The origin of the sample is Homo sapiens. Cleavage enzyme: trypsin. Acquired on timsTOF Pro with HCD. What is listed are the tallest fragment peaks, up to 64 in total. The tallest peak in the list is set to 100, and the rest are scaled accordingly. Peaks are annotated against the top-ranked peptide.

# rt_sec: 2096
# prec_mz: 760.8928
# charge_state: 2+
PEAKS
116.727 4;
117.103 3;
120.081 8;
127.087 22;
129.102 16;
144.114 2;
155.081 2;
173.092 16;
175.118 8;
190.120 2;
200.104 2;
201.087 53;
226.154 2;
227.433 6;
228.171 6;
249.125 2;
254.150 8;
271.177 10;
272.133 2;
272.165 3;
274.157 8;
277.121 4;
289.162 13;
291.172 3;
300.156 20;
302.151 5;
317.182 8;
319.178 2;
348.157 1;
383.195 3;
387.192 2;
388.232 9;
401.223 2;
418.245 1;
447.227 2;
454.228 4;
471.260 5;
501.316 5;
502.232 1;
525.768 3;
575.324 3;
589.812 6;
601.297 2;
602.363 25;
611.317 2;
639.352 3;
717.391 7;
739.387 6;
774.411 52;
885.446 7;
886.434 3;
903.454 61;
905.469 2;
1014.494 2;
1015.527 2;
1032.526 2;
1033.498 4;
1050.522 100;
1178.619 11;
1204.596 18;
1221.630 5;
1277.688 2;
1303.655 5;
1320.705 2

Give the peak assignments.
175.118 [y1], 289.162 [y2], 388.232 [y3], 501.316 [y4], 602.363 [y5], 717.391 [y6], 774.411 [y7], 903.454 [y8], 1050.522 [y9], 525.768 [y9++], 1221.630 [y10], 611.317 [y10++], 1320.705 [y11], 201.087 [b2], 300.156 [b3], 471.260 [b4], 272.133 [y2-NH3], 885.446 [y8-H2O], 886.434 [y8-NH3], 1033.498 [y9-NH3], 1204.596 [y10-NH3], 1303.655 [y11-NH3], 454.228 [b4-NH3], 601.297 [b5-NH3], 173.092 [a2], 272.165 [a3], 249.125 [int(FE-CO)], 271.177 [int(VK[Carbamyl])], 277.121 [int(FE)], 319.178 [int(K[Carbamyl]F)], 418.245 [int(VK[Carbamyl]F)], 120.081 [Imm-F]

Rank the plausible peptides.
AEVK[Carbamyl]FEGDTLVNR [probable]